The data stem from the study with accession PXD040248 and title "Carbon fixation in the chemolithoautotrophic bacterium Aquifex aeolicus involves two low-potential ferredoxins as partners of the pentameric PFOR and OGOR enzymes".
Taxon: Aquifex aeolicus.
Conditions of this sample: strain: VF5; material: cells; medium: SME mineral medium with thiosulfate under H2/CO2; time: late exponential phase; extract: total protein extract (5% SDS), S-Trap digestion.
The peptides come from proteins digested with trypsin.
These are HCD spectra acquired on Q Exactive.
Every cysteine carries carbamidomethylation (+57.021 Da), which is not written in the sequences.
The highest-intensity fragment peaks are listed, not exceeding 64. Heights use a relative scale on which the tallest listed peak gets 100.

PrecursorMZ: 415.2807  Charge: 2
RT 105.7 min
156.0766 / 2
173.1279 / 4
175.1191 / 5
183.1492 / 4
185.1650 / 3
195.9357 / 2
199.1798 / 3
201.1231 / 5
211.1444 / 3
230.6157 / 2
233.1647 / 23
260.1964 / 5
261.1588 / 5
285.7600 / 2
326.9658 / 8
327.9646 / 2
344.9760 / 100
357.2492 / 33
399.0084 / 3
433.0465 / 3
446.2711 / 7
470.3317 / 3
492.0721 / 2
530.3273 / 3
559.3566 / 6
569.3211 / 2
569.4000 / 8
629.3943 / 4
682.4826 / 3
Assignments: 260.1964 y(2); 357.2492 y(3); 470.3317 y(4); 569.4000 y(5); 682.4826 y(6); 261.1588 b(2); 233.1647 a(2)
Peptide candidates:
  FIVIPLK: 99%
Precursor error: -0.6 ppm; Bonds covered: 5 of 6; Taxon: Aquifex aeolicus; Precursor neutral mass: 828.547 Da; Residues the ladder does not order: L6-K7